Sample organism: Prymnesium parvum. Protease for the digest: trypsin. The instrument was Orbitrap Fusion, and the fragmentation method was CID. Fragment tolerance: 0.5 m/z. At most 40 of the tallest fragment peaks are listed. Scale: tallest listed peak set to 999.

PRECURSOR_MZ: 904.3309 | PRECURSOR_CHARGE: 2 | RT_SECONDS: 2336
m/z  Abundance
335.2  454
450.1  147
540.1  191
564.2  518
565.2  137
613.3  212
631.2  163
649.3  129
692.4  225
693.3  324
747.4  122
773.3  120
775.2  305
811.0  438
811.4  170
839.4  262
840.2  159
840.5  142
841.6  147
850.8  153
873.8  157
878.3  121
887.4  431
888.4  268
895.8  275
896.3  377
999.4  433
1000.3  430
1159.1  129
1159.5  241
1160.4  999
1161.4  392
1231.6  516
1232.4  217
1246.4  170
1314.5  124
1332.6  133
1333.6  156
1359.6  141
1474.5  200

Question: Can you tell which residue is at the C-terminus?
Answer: R = arginine.

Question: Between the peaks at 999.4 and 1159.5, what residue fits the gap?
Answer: The gap equals 160.1 and corresponds to cysteine (C) with carbamidomethylation, which has a residue mass of 160.0.

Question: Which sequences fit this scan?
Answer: {"TSAGC(cam)TAC(cam)C(cam)FQNDC(cam)R": "99%"}

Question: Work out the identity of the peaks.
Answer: [(335.2, "y2"), (450.1, "y3"), (564.2, "y4"), (565.2, "y4+i"), (631.2, "b7-H2O"), (649.3, "b7"), (692.4, "y5"), (775.2, "y12^2"), (839.4, "y6"), (840.2, "y6+i"), (896.3, "parent-NH3^2"), (999.4, "y7"), (1159.5, "y8"), (1314.5, "y10-NH3"), (1474.5, "y11-NH3")]

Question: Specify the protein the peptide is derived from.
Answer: Uncharacterized protein (AB1Y20_006305, A0AB34J4A6), residues 32 to 46.